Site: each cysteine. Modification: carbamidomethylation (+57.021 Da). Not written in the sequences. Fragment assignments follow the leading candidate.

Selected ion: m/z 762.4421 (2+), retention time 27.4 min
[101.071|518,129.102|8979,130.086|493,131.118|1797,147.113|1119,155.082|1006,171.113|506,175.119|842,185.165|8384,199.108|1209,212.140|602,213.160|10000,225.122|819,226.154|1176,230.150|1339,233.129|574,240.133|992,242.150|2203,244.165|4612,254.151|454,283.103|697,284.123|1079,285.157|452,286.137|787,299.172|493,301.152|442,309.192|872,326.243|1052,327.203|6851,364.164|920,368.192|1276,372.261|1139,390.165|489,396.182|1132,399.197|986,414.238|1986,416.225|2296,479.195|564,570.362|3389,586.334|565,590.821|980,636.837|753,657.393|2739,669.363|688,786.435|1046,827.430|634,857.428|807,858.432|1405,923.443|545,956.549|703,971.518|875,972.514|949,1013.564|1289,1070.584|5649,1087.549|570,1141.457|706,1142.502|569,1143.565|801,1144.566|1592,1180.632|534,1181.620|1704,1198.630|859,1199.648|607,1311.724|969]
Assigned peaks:
101.071 imm(Q)
129.102 y1-18
130.086 y1-17
147.113 y1
171.113 int(GL)
185.165 a2
199.108 int(PT)
212.140 int(TK-18)
213.160 b2
226.154 y2-18
230.150 int(TK)
242.150 int(LQ)
244.165 y2
285.157 int(GGGL)
299.172 int(LQG)
309.192 int(PTK-18)
326.243 b3
327.203 int(PTK)
372.261 y3
570.362 y5
590.821 y12-18(2+)
657.393 y6
786.435 y7
956.549 y9
1013.564 y10
1070.584 y11
1180.632 y12-18
1181.620 y12-17
1311.724 y13
Peptide: IVLQGGGLESPTKPK
Conf.: near certain
Modifications: none; Elemental formula: C68H118N18O21; Monoisotopic mass: 1522.8719 Da; Mass error: -1.5 ppm; Share of listed intensity explained: 69%; Cleavages seen: 11 of 14; Neutral mass: 1522.870 Da; Order taken from the database: I1-V2, G7-L8, P11-T12

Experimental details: Sample details: run type: standard. Which fragmentation method? HCD. The sample consists of synthetic peptides.